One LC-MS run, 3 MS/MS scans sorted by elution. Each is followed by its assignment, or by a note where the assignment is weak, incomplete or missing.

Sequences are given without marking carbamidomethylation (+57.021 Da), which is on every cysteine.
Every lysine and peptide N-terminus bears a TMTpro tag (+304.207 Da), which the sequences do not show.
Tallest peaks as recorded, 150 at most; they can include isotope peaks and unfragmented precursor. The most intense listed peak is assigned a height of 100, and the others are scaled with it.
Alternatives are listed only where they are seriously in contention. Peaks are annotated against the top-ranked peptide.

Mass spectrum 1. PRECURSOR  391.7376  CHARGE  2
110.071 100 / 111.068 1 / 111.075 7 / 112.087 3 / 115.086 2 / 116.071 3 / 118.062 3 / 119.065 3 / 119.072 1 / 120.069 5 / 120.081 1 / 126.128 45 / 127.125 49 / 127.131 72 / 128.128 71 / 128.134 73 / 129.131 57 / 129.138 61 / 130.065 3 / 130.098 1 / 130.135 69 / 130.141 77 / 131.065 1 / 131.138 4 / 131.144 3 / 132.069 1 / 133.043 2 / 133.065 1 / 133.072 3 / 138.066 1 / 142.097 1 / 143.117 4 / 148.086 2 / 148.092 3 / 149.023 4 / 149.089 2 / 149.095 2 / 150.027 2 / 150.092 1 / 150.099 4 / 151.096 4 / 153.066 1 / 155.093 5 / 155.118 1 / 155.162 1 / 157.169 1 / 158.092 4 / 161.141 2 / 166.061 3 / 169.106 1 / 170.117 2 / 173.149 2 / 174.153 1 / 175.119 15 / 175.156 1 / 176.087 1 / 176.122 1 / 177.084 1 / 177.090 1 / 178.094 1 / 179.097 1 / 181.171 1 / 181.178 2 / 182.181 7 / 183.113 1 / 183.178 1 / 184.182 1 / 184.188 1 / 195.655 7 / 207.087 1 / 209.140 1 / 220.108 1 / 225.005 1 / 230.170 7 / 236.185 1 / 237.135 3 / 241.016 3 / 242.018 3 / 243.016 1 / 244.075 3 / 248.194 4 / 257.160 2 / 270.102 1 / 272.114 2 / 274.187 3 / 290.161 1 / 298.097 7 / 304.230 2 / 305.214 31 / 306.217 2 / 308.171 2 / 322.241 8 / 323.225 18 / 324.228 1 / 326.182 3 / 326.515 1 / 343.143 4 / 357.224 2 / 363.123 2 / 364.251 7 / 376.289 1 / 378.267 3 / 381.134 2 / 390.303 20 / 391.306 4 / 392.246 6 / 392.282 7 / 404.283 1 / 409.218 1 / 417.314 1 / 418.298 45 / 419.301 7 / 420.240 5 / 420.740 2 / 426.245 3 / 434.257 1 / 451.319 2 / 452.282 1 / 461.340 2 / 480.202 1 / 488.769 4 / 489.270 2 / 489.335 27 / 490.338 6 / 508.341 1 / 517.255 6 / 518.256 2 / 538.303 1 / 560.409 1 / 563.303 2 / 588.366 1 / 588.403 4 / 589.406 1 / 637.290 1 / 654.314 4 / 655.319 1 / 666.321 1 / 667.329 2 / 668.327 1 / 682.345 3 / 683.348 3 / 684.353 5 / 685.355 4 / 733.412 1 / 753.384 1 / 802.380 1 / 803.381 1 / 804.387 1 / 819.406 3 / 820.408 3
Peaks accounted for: no ion series assigned
Match: none found

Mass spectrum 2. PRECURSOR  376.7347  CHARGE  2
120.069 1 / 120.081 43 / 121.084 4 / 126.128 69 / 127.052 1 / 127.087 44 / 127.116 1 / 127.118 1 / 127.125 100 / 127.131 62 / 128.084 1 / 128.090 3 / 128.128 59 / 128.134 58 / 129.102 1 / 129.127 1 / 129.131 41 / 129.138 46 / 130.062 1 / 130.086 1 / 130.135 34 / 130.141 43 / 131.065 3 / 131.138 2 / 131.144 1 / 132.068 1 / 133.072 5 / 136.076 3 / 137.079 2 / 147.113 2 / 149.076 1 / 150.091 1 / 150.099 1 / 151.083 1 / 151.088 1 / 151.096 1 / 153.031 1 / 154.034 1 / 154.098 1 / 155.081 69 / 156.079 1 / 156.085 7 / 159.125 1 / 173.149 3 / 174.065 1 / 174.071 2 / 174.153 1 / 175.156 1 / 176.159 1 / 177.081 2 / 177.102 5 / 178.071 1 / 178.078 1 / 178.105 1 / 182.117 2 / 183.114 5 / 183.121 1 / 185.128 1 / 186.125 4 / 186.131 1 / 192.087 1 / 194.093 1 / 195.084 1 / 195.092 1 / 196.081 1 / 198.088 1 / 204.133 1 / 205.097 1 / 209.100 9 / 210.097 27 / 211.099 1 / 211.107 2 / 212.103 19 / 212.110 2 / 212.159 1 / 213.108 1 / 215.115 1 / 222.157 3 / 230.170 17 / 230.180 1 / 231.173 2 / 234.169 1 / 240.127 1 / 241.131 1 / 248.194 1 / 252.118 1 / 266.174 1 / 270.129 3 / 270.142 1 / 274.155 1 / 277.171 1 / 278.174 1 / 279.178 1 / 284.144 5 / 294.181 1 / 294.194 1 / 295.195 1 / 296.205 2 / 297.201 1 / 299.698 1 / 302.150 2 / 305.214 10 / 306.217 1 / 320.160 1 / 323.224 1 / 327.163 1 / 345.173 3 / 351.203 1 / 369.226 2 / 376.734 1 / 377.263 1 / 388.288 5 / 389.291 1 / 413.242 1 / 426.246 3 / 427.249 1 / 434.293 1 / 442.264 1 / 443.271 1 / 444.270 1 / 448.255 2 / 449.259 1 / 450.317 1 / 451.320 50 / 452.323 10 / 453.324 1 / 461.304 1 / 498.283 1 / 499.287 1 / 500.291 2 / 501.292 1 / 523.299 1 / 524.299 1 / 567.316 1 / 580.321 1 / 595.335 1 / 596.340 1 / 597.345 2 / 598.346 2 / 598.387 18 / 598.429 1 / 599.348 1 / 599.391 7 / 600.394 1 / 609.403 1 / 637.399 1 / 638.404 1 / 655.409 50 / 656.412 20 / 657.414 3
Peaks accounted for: no ion series assigned
Match: not identified

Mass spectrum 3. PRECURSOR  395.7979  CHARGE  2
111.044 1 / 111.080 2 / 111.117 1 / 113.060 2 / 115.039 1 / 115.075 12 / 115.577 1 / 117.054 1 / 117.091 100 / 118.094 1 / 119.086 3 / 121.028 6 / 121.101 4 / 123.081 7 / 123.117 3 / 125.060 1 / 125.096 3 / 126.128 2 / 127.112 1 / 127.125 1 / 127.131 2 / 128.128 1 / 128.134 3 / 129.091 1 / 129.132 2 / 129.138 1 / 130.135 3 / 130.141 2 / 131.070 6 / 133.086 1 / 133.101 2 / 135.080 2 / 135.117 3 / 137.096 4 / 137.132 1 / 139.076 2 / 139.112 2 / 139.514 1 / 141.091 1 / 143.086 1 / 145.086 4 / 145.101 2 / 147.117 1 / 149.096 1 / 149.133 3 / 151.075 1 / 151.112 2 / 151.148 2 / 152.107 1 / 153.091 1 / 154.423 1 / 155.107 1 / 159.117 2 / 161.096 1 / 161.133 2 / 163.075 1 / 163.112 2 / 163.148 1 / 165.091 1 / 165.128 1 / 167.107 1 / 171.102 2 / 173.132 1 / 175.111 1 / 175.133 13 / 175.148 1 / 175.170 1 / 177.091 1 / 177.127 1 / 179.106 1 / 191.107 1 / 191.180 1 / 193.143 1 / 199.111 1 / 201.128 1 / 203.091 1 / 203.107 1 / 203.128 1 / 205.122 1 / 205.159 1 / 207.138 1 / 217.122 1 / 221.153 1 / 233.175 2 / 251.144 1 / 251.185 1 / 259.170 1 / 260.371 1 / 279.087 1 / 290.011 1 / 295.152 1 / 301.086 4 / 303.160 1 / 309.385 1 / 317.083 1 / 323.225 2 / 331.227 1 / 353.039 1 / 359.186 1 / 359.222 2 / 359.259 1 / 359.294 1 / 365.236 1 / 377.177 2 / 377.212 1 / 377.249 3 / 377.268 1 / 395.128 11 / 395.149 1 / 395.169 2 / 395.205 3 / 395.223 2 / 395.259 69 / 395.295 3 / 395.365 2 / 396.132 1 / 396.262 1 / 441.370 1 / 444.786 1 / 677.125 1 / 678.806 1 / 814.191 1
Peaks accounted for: no ion series assigned
Match: no confident match

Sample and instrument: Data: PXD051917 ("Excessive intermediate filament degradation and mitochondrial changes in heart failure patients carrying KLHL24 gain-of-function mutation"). Source species: Homo sapiens. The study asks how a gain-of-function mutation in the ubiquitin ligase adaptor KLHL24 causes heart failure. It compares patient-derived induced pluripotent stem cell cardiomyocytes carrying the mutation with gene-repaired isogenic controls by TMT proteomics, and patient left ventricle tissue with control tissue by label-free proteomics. Cleavage enzyme: trypsin. The mass spectrometer used was Orbitrap Exploris 480, with HCD as the fragmentation method.